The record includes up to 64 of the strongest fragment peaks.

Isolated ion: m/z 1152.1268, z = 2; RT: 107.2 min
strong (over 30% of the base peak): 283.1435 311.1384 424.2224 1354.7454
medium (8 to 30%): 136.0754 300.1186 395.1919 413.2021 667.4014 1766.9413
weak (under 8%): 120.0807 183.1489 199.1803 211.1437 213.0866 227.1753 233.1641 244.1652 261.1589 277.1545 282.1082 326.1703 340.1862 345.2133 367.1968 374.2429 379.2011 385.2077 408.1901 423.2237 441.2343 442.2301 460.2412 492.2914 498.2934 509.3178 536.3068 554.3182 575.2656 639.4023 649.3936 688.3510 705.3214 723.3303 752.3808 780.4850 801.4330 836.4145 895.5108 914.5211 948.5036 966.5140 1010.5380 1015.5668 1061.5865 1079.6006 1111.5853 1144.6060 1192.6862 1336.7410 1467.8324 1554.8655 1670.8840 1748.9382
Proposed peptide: YFILPDSLPLETLLIDDTPK
Confidence: near certain, 99%
Lower-ranked matches: none
PTMs: none | Formula: C109H171N21O33 | Theoretical neutral mass: 2302.2348 Da | Matched intensity: 85% | Protein: Probable small nuclear ribonucleoprotein Sm D1 (SmD1, Q9VU02) | Residues the ladder does not order: Y1-F2, P5-D6, P9-L10, P19-K20
Peaks accounted for: 120.0807 (imm. F), 136.0754 (imm. Y), 183.1489 (int(LP-CO)), 199.1803 (int(IL-CO)), 211.1437 (int(LP)), 213.0866 (int(PD)), 227.1753 (int(IL)), 233.1641 (int(FI-CO)), 244.1652 (y2), 261.1589 (int(FI)), 282.1082 (int(PDS-H2O)), 283.1435 (a2), 300.1186 (int(PDS)), 311.1384 (b2), 326.1703 (int(LPD)), 340.1862 (int(PLE)), 345.2133 (y3), 374.2429 (int(FIL)), 413.2021 (int(LPDS)), 424.2224 (b3), 441.2343 (int(PLET)), 442.2301 (y4-H2O), 460.2412 (y4), 554.3182 (int(PLETL)), 575.2656 (y5), 667.4014 (int(PLETLL)), 688.3510 (y6), 801.4330 (y7), 836.4145 (b7), 914.5211 (y8), 1015.5668 (y9), 1061.5865 (y19-H2O(2+)), 1144.6060 (y10), 1336.7410 (y12-H2O), 1354.7454 (y12), 1467.8324 (y13), 1554.8655 (y14), 1748.9382 (y16-H2O), 1766.9413 (y16)

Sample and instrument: Organism of origin: Drosophila melanogaster. Enzyme: trypsin. Measured on Q Exactive (HCD).